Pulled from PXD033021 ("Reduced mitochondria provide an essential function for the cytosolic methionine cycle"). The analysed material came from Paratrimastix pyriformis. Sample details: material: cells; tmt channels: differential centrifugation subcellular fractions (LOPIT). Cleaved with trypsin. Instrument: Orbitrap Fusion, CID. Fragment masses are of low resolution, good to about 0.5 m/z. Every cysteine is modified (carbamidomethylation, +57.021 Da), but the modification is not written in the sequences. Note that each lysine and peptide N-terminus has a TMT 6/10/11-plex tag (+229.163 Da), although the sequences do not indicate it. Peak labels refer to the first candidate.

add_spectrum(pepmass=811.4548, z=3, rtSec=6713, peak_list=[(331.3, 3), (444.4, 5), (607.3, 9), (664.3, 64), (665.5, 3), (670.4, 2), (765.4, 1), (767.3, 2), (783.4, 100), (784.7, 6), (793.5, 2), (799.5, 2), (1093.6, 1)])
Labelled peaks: 1093.6 = y(8)
Top hit: QAIAPENITATPTGDTFVK, uncertain
Observed mass: 2431.343 Da